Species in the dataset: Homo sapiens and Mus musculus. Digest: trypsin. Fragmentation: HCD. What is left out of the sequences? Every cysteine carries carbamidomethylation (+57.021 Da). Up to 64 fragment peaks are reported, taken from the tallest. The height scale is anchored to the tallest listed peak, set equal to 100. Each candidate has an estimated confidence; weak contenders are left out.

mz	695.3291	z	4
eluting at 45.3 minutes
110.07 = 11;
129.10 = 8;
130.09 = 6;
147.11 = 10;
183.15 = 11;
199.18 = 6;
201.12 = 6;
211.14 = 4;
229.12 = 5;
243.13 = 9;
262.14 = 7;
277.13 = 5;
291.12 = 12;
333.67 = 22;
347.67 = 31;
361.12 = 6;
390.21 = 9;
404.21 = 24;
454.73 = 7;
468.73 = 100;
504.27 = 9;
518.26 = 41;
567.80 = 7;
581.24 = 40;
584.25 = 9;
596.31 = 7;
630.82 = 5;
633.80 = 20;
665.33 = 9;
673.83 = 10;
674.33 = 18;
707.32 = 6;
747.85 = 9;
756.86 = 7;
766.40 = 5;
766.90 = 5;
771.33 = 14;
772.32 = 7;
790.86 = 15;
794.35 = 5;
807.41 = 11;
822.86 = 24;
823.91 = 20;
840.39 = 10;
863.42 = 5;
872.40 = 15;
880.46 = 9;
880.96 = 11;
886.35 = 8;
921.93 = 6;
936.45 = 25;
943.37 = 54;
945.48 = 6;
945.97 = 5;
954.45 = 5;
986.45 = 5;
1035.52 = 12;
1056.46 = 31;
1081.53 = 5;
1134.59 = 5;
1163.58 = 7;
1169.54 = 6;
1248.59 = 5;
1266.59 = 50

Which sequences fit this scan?
DGRDHIIEVVGSSM[Oxidation]PLIGDHQDEDK
How sure: 99%

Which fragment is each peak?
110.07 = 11 imm. H;
129.10 = 8 y(1)-H2O;
130.09 = 6 y(1)-NH3;
147.11 = 10 y(1);
183.15 = 11 int PL-CO;
199.18 = 6 ?;
201.12 = 6 int EV-CO;
211.14 = 4 int PL;
229.12 = 5 int EV;
243.13 = 9 int IE;
262.14 = 7 y(2);
277.13 = 5 ?;
291.12 = 12 b(5)^2+;
333.67 = 22 ?;
347.67 = 31 b(6)^2+;
361.12 = 6 ?;
390.21 = 9 ?;
404.21 = 24 b(7)^2+;
454.73 = 7 ?;
468.73 = 100 b(8)^2+;
504.27 = 9 ?;
518.26 = 41 b(9)^2+;
567.80 = 7 b(10)^2+;
581.24 = 40 b(5);
584.25 = 9 ?;
596.31 = 7 b(11)^2+;
630.82 = 5 b(12)-H2O^2+;
633.80 = 20 y(11)^2+;
665.33 = 9 ?;
673.83 = 10 ?;
674.33 = 18 b(13)-H2O^2+;
707.32 = 6 y(12)^2+;
747.85 = 9 b(14)-H2O^2+;
756.86 = 7 b(14)^2+;
766.40 = 5 ?;
766.90 = 5 ?;
771.33 = 14 y(6);
772.32 = 7 ?;
790.86 = 15 y(15)-CH4SO^2+;
794.35 = 5 y(14)^2+;
807.41 = 11 b(7);
822.86 = 24 y(15)^2+;
823.91 = 20 ?;
840.39 = 10 y(16)-CH4SO^2+;
863.42 = 5 ?;
872.40 = 15 y(16)^2+;
880.46 = 9 ?;
880.96 = 11 ?;
886.35 = 8 y(7);
921.93 = 6 y(17)^2+;
936.45 = 25 b(8);
943.37 = 54 y(8);
945.48 = 6 ?;
945.97 = 5 ?;
954.45 = 5 y(18)-CH4SO^2+;
986.45 = 5 y(18)^2+;
1035.52 = 12 b(9);
1056.46 = 31 y(9);
1081.53 = 5 ?;
1134.59 = 5 b(10);
1163.58 = 7 ?;
1169.54 = 6 y(10);
1248.59 = 5 y(11)-H2O;
1266.59 = 50 y(11)

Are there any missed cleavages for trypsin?
1 altogether: after R3.

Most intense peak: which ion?
The peak at m/z 468.73 is assigned to b(8)^2+, which represents the first 8 residues (DGRDHIIE), charge 2+.

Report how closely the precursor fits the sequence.
The computed m/z is 695.3304; the error is therefore -1.9 ppm.